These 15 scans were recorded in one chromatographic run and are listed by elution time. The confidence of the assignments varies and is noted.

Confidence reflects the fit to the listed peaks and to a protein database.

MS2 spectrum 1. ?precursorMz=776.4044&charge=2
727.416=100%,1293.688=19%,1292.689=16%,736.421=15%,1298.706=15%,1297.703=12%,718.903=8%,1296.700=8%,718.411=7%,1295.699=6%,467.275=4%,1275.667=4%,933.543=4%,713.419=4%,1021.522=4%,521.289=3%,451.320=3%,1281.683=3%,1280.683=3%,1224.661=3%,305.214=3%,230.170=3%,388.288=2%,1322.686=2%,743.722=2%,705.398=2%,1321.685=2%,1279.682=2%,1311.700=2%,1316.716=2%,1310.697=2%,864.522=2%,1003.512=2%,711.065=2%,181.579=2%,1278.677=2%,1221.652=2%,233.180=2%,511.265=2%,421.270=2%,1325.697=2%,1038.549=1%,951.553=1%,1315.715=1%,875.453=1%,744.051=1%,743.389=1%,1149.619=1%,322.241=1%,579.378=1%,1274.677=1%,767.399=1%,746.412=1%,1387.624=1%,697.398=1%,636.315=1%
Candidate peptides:
1. [TMTpro]-TDS[Phospho]REQK[TMTpro]: 99%
Modifications: a TMTpro tag on the N-terminus, phosphorylation on S3 and a TMTpro tag on K7
Backbone bonds with an ion: 4 of 6
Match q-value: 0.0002
Residues whose order the peaks leave open: T1-D2, R4-E5
Identified fragments: {"intact tag": 305.214, "y1": 451.320, "y5-H3PO4²⁺": 467.275, "b2": 521.289, "y2": 579.378, "precursor-H3PO4²⁺": 727.416, "b4-H3PO4": 746.412, "precursor-H2O²⁺": 767.399, "y4": 864.522, "b5-H3PO4": 875.453, "y5-H3PO4": 933.543, "b6-H3PO4": 1003.512}

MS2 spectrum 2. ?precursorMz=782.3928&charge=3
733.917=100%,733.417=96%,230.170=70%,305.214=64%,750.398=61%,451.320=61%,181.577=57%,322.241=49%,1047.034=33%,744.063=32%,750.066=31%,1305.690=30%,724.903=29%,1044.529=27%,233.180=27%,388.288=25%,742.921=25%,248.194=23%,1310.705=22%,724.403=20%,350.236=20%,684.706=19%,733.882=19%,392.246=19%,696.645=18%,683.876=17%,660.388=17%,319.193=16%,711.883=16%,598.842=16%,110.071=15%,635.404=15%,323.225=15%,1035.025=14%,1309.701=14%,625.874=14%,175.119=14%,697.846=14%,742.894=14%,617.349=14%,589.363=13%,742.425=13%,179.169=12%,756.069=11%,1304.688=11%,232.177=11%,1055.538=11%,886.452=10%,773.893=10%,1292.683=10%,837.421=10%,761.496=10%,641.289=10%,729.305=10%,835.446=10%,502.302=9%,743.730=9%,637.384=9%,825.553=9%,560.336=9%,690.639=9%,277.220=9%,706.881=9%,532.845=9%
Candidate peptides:
1. [TMTpro]-K[TMTpro]EQSDESS[Phospho]EGEK[TMTpro]: 85%
Modifications: a TMTpro tag on the N-terminus, a TMTpro tag on K1, phosphorylation on S8 and a TMTpro tag on K12
Backbone bonds with an ion: 4 of 11
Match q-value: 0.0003
Residues whose order the peaks leave open: K1-D5, E6-S7, S8-E9, G10-E11
Identified fragments: {"intact tag": 305.214, "y3²⁺": 319.193, "y1": 451.320, "b5²⁺": 598.842, "y3": 637.384, "b7²⁺": 706.881, "y5-H3PO4": 835.446}

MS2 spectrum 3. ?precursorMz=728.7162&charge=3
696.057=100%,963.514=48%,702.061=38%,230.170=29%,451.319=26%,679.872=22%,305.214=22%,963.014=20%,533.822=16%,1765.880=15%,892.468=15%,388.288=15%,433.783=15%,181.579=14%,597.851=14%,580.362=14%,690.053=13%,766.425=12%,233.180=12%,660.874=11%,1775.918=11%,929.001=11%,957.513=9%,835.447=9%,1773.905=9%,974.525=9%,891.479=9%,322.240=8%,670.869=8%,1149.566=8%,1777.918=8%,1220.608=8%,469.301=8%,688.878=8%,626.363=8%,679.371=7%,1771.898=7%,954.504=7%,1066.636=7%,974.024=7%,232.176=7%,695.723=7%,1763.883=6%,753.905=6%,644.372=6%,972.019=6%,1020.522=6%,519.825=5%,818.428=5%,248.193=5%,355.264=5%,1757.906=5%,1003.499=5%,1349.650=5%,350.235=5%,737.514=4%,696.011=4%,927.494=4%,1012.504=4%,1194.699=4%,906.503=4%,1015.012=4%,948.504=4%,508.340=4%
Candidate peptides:
1. [TMTpro]-K[TMTpro]EAEQGS[Phospho]GEEK[TMTpro]: 99%
Modifications: a TMTpro tag on the N-terminus, a TMTpro tag on K1, phosphorylation on S7 and a TMTpro tag on K11
Backbone bonds with an ion: 9 of 10
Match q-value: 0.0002
Residues whose order the peaks leave open: G8-E9
Identified fragments: {"intact tag": 305.214, "b2²⁺": 433.783, "y1": 451.319, "b3²⁺": 469.301, "b4²⁺": 533.822, "y2": 580.362, "b5²⁺": 597.851, "b6²⁺": 626.363, "b7-H3PO4²⁺": 660.874, "precursor-H3PO4³⁺": 696.057, "b1": 737.514, "b9-H3PO4²⁺": 753.905, "y4": 766.425, "b10-H3PO4²⁺": 818.428, "y5-H3PO4": 835.447, "y6-H3PO4": 892.468, "y7-H3PO4": 1020.522, "b4": 1066.636, "y8-H3PO4": 1149.566, "b5": 1194.699, "y9-H3PO4": 1220.608, "y10-H3PO4": 1349.650}

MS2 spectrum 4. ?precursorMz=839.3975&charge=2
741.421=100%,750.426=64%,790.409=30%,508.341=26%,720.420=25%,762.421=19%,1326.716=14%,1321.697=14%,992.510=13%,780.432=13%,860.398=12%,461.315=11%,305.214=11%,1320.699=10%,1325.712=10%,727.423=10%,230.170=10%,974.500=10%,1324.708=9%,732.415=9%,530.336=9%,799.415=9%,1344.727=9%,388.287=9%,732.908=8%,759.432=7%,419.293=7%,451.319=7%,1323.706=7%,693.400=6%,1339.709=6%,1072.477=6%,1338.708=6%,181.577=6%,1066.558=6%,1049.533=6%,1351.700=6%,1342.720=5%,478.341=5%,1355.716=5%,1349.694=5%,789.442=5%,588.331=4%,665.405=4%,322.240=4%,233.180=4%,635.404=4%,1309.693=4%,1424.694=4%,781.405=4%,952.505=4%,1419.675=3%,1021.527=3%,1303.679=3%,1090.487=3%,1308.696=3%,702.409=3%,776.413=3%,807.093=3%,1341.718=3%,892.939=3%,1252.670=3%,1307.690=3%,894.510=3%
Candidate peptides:
1. [TMTpro]-RS[Phospho]YS[Phospho]PDGK[TMTpro]: 99%
Modifications: a TMTpro tag on the N-terminus, phosphorylation on S2, phosphorylation on S4 and a TMTpro tag on K8
Backbone bonds with an ion: 4 of 7
Residues whose order the peaks leave open: S2-S4, P5-D6
Identified fragments: {"intact tag": 305.214, "y1": 451.319, "b1": 461.315, "y2": 508.341, "b2-H3PO4": 530.336, "b3-H3PO4": 693.400, "y4-H2O": 702.409, "y4": 720.420, "y5-H3PO4": 789.442, "precursor-H3PO4²⁺": 790.409, "b4-H3PO4": 860.398, "y6-H3PO4": 952.505, "b6-H3PO4": 1072.477}

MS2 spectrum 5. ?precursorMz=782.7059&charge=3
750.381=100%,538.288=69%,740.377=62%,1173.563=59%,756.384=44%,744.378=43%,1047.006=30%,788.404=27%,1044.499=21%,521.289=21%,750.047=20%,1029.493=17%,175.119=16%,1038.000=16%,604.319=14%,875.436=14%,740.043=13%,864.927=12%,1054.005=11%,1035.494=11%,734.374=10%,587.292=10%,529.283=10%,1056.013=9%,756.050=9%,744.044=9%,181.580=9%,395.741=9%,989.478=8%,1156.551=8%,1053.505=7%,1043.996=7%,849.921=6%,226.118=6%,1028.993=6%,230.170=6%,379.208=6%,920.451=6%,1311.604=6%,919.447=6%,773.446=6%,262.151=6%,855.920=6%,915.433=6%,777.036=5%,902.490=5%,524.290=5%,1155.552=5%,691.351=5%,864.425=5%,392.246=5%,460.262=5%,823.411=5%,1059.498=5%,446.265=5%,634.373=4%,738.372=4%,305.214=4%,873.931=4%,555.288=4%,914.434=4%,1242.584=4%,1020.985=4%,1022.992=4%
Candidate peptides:
1. [TMTpro]-SEIRESS[Phospho]PSNSPSPQGFR: 95%
Modifications: a TMTpro tag on the N-terminus and phosphorylation on S7
Backbone bonds with an ion: 12 of 17
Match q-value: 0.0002
Residues whose order the peaks leave open: S6-S9, P14-Q15, G16-F17
Identified fragments: {"y1": 175.119, "intact tag": 305.214, "y3": 379.208, "b1": 392.246, "b4²⁺": 395.741, "b5²⁺": 460.262, "b2": 521.289, "b7-H3PO4²⁺": 538.288, "y5": 604.319, "b3": 634.373, "y6": 691.351, "precursor-H3PO4³⁺": 750.047, "b4-NH3": 773.446, "precursor-NH3³⁺": 777.036, "y7": 788.404, "y16-H3PO4²⁺": 864.425, "y8": 875.436, "b5-NH3": 902.490, "y9": 989.478, "y12-H3PO4": 1242.584}

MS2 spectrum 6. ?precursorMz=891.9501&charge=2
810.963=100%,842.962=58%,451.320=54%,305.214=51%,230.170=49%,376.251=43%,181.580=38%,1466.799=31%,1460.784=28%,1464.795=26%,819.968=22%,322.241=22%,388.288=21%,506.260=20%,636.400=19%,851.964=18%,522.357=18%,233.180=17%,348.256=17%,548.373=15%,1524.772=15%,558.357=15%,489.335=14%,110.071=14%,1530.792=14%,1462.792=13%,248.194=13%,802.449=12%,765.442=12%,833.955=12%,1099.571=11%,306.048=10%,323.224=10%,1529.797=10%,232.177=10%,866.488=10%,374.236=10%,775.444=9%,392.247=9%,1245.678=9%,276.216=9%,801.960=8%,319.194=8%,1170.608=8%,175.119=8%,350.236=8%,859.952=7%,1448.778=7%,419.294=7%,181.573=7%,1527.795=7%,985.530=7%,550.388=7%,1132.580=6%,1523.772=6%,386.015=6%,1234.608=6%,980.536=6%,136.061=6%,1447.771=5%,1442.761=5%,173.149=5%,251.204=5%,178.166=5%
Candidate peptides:
1. [TMTpro]-ALS[Phospho]M[Oxidation]NTENAK[TMTpro]: 99%
Modifications: a TMTpro tag on the N-terminus, phosphorylation on S3, oxidation on M4 and a TMTpro tag on K10
Backbone bonds with an ion: 8 of 9
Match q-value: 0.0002
Residues whose order the peaks leave open: S3-M4
Identified fragments: {"intact tag": 305.214, "a1": 348.256, "b1": 376.251, "y1": 451.320, "b2": 489.335, "y2": 522.357, "b3-H3PO4": 558.357, "y3": 636.400, "y4": 765.442, "precursor-H3PO4²⁺": 842.962, "precursor-CH4SO²⁺": 859.952, "y5": 866.488, "y6": 980.536, "b9-H3PO4": 1234.608}

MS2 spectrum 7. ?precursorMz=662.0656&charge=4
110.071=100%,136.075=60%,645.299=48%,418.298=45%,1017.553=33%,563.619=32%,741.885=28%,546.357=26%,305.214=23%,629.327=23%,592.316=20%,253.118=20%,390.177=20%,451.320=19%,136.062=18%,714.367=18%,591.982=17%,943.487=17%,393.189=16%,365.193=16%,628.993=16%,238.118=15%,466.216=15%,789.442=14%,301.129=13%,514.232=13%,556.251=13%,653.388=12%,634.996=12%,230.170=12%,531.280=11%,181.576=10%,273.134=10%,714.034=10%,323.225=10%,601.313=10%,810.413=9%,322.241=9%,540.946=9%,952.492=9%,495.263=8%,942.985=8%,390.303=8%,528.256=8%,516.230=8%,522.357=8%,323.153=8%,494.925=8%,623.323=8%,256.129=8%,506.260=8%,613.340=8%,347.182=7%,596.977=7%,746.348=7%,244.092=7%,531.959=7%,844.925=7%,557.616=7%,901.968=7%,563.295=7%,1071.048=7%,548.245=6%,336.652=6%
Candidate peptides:
1. [TMTpro]-LQDQLDHRGDHS[Phospho]LTPGTHYA: 98%
Modifications: a TMTpro tag on the N-terminus and phosphorylation on S12
Backbone bonds with an ion: 11 of 19
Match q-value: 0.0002
Residues whose order the peaks leave open: D3-Q4, L5-D6, H7-D10, S12-L13, G16-T17, Y19-A20
Identified fragments: {"imm. H": 110.071, "imm. Y": 136.075, "int TPG-H2O": 238.118, "int QD": 244.092, "y2": 253.118, "int TPG": 256.129, "int HY-CO": 273.134, "int HY": 301.129, "intact tag": 305.214, "y6²⁺": 323.153, "y3": 390.177, "a1": 390.303, "int PGTH": 393.189, "b1": 418.298, "int DHRG": 466.216, "b10³⁺": 494.925, "b10³⁺ iso1": 495.263, "b2": 546.357, "y5": 548.245, "int PGTHY": 556.251, "y6": 645.299, "b10²⁺": 741.885, "y7": 746.348, "b4": 789.442, "b11²⁺": 810.413, "b12-H3PO4²⁺": 844.925, "b6": 1017.553}

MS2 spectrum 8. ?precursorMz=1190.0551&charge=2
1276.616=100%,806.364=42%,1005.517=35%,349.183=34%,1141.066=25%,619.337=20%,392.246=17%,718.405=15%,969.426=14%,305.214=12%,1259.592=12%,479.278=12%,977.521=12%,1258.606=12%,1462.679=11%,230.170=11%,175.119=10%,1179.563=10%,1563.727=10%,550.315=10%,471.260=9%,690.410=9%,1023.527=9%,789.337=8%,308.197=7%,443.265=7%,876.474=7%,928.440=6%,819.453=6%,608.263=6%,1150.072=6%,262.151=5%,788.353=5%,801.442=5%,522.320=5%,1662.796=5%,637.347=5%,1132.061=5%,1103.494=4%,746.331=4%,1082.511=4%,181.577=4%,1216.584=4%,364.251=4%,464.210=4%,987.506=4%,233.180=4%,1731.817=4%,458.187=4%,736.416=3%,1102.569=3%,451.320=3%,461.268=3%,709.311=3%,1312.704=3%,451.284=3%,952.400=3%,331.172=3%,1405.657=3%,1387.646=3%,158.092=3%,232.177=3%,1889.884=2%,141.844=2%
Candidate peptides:
1. [TMTpro]-SSAS[Phospho]VTGEPPLYPTGSDSSR: 70%
2. [TMTpro]-SSASVT[Phospho]GEPPLYPTGSDSSR: 25%
Identified fragments for the first candidate: {"y1-NH3": 158.092, "y1": 175.119, "y2": 262.151, "intact tag": 305.214, "int PPL": 308.197, "y3-H2O": 331.172, "y3": 349.183, "a1": 364.251, "b1": 392.246, "a2": 451.284, "int PTGSD": 458.187, "b2-H2O": 461.268, "y4": 464.210, "int PPLY": 471.260, "b2": 479.278, "a3": 522.320, "b3": 550.315, "y6": 608.263, "b4-H3PO4": 619.337, "y7": 709.311, "b5-H3PO4": 718.405, "y8-H2O": 788.353, "y8-NH3": 789.337, "y8": 806.364, "b6-H3PO4": 819.453, "b7-H3PO4": 876.474, "y9-NH3": 952.400, "y9": 969.426, "b8-H3PO4": 1005.517, "y10": 1082.511, "b9-H3PO4": 1102.569, "b8": 1103.494, "precursor-H3PO4²⁺": 1141.066, "y11": 1179.563, "y12-H2O": 1258.606, "y12-NH3": 1259.592, "y12": 1276.616, "b11-H3PO4": 1312.704, "y13-H2O": 1387.646, "y13": 1405.657, "y14": 1462.679, "y15": 1563.727, "y16": 1662.796, "y17-H3PO4": 1731.817, "y19-H3PO4": 1889.884}

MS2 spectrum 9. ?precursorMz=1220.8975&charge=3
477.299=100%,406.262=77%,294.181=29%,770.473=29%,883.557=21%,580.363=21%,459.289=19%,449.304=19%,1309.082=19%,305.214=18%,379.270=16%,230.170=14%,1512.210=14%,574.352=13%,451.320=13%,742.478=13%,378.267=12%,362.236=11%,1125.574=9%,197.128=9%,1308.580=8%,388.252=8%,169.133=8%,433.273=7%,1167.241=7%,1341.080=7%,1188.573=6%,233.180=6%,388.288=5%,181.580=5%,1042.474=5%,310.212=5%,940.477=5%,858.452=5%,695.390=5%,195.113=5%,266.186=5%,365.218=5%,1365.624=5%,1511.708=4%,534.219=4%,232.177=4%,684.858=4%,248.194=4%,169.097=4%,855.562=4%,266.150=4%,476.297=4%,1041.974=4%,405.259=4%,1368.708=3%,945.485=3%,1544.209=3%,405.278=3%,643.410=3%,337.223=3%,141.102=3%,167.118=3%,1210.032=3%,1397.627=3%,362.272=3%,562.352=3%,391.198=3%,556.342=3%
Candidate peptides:
1. [TMTpro]-TAPPVLPTGYDS[Phospho]EEEEESRPM[Oxidation]SYDEK[TMTpro]: 25%
2. [TMTpro]-TAPPVLPTGYDSEEEEES[Phospho]RPM[Oxidation]SYDEK[TMTpro]: 25%
3. [TMTpro]-TAPPVLPT[Phospho]GYDSEEEEESRPM[Oxidation]SYDEK[TMTpro]: 25%
4. [TMTpro]-TAPPVLPTGY[Phospho]DSEEEEESRPM[Oxidation]SYDEK[TMTpro]: 15%
Identified fragments for the first candidate: {"int AP-CO": 141.102, "int PP-CO": 167.118, "int AP": 169.097, "int PV-CO": 169.133, "int PP": 195.113, "int PV": 197.128, "int APP": 266.150, "int PPV": 294.181, "intact tag": 305.214, "int PVL": 310.212, "int APPV": 365.218, "a1": 378.267, "b1": 406.262, "a2": 449.304, "y1": 451.320, "b2-H2O": 459.289, "b2": 477.299, "int PTGYD": 534.219, "b3-H2O": 556.342, "y2-H2O": 562.352, "b3": 574.352, "y2": 580.363, "y3": 695.390, "a5": 742.478, "b5": 770.473, "a6": 855.562, "y4": 858.452, "b6": 883.557, "y5": 945.485, "y7-CH4SO": 1125.574, "y9-CH4SO": 1368.708}

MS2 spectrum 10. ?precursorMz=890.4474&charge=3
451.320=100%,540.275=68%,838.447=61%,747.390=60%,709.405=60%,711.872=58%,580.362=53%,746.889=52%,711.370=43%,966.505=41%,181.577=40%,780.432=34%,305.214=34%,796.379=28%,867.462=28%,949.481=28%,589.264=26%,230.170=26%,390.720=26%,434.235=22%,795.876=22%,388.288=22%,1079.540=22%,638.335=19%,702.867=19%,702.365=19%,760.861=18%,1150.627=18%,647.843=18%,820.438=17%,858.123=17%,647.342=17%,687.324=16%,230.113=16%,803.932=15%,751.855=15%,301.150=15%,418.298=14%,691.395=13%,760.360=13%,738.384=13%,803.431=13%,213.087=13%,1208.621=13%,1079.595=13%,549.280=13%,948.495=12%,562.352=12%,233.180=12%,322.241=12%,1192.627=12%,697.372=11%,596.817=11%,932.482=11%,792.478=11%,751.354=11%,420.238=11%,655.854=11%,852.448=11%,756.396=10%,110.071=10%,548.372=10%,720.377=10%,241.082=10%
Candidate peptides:
1. [TMTpro]-RSYS[Phospho]SPDITQALQEEEK[TMTpro]: 75%
2. [TMTpro]-RSYSS[Phospho]PDITQALQEEEK[TMTpro]: 10%
3. [TMTpro]-RS[Phospho]YSSPDITQALQEEEK[TMTpro]: 10%
Identified fragments for the first candidate: {"int PD": 213.087, "int TQ": 230.113, "int TQA": 301.150, "intact tag": 305.214, "b4-H3PO4²⁺": 390.720, "b5-H3PO4²⁺": 434.235, "y1": 451.320, "b7-H3PO4²⁺": 540.275, "y2-H2O": 562.352, "y2": 580.362, "b7²⁺": 589.264, "b8-H3PO4²⁺": 596.817, "b9-H3PO4²⁺": 647.342, "b9-H3PO4²⁺ iso1": 647.843, "b9-H2O²⁺": 687.324, "y3-H2O": 691.395, "y3": 709.405, "b10-H3PO4²⁺": 711.370, "b10-H3PO4²⁺ iso1": 711.872, "b11-H3PO4²⁺": 746.889, "b11-H3PO4²⁺ iso1": 747.390, "b10-H2O²⁺": 751.354, "b10-H2O²⁺ iso1": 751.855, "b10²⁺": 760.360, "b10²⁺ iso1": 760.861, "b4-H3PO4": 780.432, "b11²⁺": 795.876, "b11²⁺ iso1": 796.379, "b12-H3PO4²⁺": 803.431, "b12-H3PO4²⁺ iso1": 803.932, "y4-H2O": 820.438, "y4": 838.447, "b5-H3PO4": 867.462, "y5-H2O": 948.495, "y5-NH3": 949.481, "y5": 966.505, "b7-H3PO4": 1079.540, "y6": 1079.595, "y7": 1150.627, "b8-H3PO4": 1192.627}

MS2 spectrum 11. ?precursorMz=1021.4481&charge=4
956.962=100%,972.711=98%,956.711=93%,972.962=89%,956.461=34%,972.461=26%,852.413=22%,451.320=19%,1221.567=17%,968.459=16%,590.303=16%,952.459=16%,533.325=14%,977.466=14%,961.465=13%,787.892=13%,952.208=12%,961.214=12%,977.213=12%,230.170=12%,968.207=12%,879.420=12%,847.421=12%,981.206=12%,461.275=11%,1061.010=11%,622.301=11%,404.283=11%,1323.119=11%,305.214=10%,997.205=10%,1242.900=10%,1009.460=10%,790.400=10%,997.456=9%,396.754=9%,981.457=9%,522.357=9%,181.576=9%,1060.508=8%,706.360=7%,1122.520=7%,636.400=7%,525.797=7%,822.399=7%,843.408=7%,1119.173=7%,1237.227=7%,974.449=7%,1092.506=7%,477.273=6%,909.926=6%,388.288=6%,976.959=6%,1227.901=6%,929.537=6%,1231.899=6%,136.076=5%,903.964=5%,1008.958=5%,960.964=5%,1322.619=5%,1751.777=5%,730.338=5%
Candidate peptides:
1. [TMTpro]-VEYREM[Oxidation]DESLANLS[Phospho]EDEYYS[Phospho]EEERNAK[TMTpro]: 99%
Modifications: a TMTpro tag on the N-terminus, oxidation on M6, phosphorylation on S14, phosphorylation on S20 and a TMTpro tag on K27
Backbone bonds with an ion: 12 of 26
Residues whose order the peaks leave open: Y3-D7, E8-S9, L10-A11, L13-E21
Identified fragments: {"imm. Y": 136.076, "intact tag": 305.214, "y4²⁺": 396.754, "b1": 404.283, "y1": 451.320, "y5²⁺": 461.275, "y2": 522.357, "y6²⁺": 525.797, "b2": 533.325, "b7²⁺": 622.301, "y3": 636.400, "y9-H3PO4²⁺": 706.360, "b9²⁺": 730.338, "y10-H3PO4²⁺": 787.892, "b11²⁺": 822.399, "y11-H3PO4²⁺": 852.413, "b12²⁺": 879.420, "y12-H3PO4²⁺": 909.926, "y13-H3PO4²⁺": 974.449, "b16-H3PO4²⁺": 1092.506}

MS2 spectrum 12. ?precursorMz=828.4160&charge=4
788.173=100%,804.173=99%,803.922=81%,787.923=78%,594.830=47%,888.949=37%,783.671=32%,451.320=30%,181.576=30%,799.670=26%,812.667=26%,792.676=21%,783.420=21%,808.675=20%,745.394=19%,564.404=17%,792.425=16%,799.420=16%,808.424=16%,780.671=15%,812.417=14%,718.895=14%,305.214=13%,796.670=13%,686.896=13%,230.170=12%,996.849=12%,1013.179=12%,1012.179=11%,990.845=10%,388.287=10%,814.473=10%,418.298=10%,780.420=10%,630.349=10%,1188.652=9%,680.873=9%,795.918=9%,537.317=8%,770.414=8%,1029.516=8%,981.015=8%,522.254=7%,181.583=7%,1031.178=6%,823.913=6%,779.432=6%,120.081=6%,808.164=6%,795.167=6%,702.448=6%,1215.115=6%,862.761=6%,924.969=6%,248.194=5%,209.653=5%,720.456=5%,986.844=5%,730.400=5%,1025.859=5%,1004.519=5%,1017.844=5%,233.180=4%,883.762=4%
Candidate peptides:
1. [TMTpro]-LQRELEDATETADAM[Oxidation]NREVSS[Phospho]LK[TMTpro]: 55%
2. [TMTpro]-LQRELEDATETADAM[Oxidation]NREVS[Phospho]SLK[TMTpro]: 45%
Identified fragments for the first candidate: {"intact tag": 305.214, "b1": 418.298, "y1": 451.320, "b6²⁺": 537.317, "y2": 564.404, "b7²⁺": 594.830, "b8²⁺": 630.349, "b9²⁺": 680.873, "y10-H3PO4²⁺": 718.895, "y4-H3PO4": 720.456, "b10²⁺": 745.394, "b11²⁺": 795.918, "precursor-H3PO4⁴⁺": 803.922, "precursor-H3PO4⁴⁺ iso1": 804.173, "precursor-CH4SO⁴⁺": 812.417, "precursor-CH4SO⁴⁺ iso1": 812.667, "b4-NH3": 814.473, "precursor-H2O⁴⁺": 823.913, "b13²⁺": 888.949, "y6-NH3": 1029.516, "b7": 1188.652}

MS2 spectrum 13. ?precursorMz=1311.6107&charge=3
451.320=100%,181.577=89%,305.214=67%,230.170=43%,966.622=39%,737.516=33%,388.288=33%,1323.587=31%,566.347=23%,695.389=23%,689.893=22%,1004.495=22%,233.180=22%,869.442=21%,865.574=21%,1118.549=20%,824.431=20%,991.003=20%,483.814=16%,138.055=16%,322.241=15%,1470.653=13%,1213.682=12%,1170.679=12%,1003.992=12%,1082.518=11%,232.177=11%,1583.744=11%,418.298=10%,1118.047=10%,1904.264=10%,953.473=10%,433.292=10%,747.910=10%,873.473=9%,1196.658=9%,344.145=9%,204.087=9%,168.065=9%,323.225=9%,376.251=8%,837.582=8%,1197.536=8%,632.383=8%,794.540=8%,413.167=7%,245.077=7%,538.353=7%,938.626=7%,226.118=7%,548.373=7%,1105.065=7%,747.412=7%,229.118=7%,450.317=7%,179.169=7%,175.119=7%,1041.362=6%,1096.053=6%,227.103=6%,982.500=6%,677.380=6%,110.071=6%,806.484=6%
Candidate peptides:
1. [TMTpro]-TPSSM[Oxidation]ENDSSNLDPSQAPS[Phospho]LAQPLVFS[Phospho]NSK[TMTpro]: 40%
2. [TMTpro]-TPSSM[Oxidation]ENDSSNLDPS[Phospho]QAPSLAQPLVFS[Phospho]NSK[TMTpro]: 25%
3. [TMTpro]-TPSSM[Oxidation]ENDSSNLDPSQAPSLAQPLVFS[Phospho]NS[Phospho]K[TMTpro]: 15%
4. [TMTpro]-TPSSM[Oxidation]ENDSSNLDPS[Phospho]QAPS[Phospho]LAQPLVFSNSK[TMTpro]: 5%
Identified fragments for the first candidate: {"intact tag": 305.214, "y1": 451.320, "y2": 538.353, "b4": 677.380, "b5": 824.431, "b6": 953.473, "y17²⁺": 1118.047, "y17²⁺ iso1": 1118.549, "b11": 1470.653, "b12": 1583.744}

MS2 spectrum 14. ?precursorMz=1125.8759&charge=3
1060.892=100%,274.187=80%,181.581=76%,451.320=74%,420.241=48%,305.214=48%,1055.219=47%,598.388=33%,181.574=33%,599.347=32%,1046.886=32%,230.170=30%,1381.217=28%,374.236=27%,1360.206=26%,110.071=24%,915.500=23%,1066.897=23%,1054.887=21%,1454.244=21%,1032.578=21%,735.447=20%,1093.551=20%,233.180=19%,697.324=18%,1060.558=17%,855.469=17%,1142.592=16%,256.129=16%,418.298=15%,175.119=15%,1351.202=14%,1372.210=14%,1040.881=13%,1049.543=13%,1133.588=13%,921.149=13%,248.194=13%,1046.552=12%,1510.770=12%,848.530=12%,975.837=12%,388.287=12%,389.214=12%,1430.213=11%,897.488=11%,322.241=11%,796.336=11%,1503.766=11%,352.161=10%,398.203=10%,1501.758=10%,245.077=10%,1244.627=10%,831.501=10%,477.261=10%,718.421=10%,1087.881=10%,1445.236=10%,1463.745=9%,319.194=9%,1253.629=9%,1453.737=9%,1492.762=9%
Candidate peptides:
1. [TMTpro]-DGPPS[Phospho]ALGSRESLATLS[Phospho]ELDLGAERDVR: 20%
2. [TMTpro]-DGPPS[Phospho]ALGS[Phospho]RESLATLSELDLGAERDVR: 10%
3. [TMTpro]-DGPPS[Phospho]ALGSRES[Phospho]LATLSELDLGAERDVR: 10%
4. [TMTpro]-DGPPS[Phospho]ALGSRESLAT[Phospho]LSELDLGAERDVR: 10%
Identified fragments for the first candidate: {"y1": 175.119, "y2": 274.187, "intact tag": 305.214, "y3": 389.214, "b1": 420.241, "b2": 477.261, "y8-H2O": 897.488, "y8": 915.500}

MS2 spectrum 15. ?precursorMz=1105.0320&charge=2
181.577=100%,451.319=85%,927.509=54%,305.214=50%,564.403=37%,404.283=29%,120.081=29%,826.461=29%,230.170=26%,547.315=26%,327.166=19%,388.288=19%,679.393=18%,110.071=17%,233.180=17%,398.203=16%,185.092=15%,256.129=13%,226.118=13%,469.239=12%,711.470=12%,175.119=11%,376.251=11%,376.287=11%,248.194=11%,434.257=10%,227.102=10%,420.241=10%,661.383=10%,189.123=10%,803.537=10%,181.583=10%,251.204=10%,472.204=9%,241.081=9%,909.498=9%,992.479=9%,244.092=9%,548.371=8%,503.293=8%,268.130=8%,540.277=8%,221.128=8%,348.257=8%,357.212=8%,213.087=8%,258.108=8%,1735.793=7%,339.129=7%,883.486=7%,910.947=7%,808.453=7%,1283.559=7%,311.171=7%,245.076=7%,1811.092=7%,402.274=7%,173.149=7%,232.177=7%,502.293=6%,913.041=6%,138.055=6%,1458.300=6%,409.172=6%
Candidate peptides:
1. [TMTpro]-VSSTFTPSTGEQEVS[Phospho]VGL: 55%
2. [TMTpro]-VSSTFTPS[Phospho]TGEQEVSVGL: 25%
3. [TMTpro]-VSSTFTPST[Phospho]GEQEVSVGL: 10%
Identified fragments for the first candidate: {"imm. F": 120.081, "y2": 189.123, "intact tag": 305.214, "y4-H3PO4": 357.212, "a1": 376.287, "b1": 404.283, "int PSTGE": 472.204, "b4-H2O": 661.383, "b4": 679.393, "b5-H2O": 808.453, "b5": 826.461, "b6-H2O": 909.498, "b6": 927.509}

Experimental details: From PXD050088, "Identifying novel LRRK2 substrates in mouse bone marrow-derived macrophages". In terms of species, the sample is from Mus musculus. Cells lysed in urea buffer, reduced, alkylated, digested with LysC and trypsin, TMTpro 16-plex labelled and pooled. Phosphopeptides enriched by sequential metal oxide affinity chromatography (SMOAC), basic reversed-phase fractionated, analysed on an Orbitrap Eclipse with HCD MS2 or SPS MS3. The sample: material: bone marrow-derived macrophages. Peptides were generated by digestion with trypsin. Spectra were acquired by HCD fragmentation; the instrument was Orbitrap Eclipse.